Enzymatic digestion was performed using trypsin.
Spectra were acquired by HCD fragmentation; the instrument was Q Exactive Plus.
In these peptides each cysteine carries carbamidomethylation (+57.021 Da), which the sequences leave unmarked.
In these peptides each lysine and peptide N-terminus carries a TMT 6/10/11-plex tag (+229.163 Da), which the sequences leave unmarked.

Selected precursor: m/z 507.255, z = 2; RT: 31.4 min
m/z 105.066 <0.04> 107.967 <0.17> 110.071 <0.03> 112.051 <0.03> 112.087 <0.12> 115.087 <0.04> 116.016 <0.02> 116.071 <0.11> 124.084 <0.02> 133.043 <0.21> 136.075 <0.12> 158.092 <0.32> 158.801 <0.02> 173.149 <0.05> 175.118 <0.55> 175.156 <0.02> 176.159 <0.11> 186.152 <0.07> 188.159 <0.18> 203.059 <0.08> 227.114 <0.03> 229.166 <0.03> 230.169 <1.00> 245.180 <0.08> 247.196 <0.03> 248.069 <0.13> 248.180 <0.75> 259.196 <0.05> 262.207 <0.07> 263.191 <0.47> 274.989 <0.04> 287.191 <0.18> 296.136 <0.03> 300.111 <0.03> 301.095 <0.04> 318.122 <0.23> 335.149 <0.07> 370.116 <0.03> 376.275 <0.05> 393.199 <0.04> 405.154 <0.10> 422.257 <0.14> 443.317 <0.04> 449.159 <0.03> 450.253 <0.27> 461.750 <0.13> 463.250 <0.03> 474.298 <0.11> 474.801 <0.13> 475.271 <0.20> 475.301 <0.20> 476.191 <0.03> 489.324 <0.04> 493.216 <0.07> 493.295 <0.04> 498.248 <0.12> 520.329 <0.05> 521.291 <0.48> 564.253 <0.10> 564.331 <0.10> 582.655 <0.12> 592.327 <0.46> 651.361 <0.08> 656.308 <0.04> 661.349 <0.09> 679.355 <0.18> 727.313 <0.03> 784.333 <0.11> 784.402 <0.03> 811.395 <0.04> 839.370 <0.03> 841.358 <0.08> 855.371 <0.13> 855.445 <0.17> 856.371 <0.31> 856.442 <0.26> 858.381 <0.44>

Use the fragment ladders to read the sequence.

Charge 2+ and m/z 507.255 put the neutral mass of the precursor at 1012.495 Da.

The y ladder begins at 19.018 (water plus a proton) and is read from the C-terminus:
y1 175.118: +156.100 = R
y2 335.149: +160.031 = C(+57.02)
y4 493.216: +158.067 = a gap consistent with A + S, or G + T
y5 564.253: +71.037 = A
y6 727.313: +163.060 = Y
End of the y ladder to MH+: 286.19 = G with the terminal +229.16

Starting from a proton (1.007), the b series reads from the N-terminus:
b1 287.191: +286.184 = G with the terminal +229.16
b2 450.253: +163.062 = Y
b3 521.291: +71.038 = A
b4 592.327: +71.036 = A
b5 679.355: +87.028 = S
Gap between the last b ion and the whole peptide (MH+, less water): 316.14 = a gap consistent with C(+57.02) + R

The peptide GYAASCR is the match, with a theoretical mass of 1012.496 Da.

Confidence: near certain
Fragment matches:
112.087  immonium R-NH3
133.043  immonium C(cam)
136.075  immonium Y
158.092  y1-NH3
175.118  y1
230.169  intact tag
259.196  a1
287.191  b1
318.122  y2-NH3
335.149  y2
405.154  y3-NH3
422.257  a2
450.253  b2
476.191  y4-NH3
493.216  y4
493.295  a3
498.248  prec-H2O 2+
521.291  b3
564.253  y5
564.331  a4
592.327  b4
651.361  a5
661.349  b5-H2O
679.355  b5
727.313  y6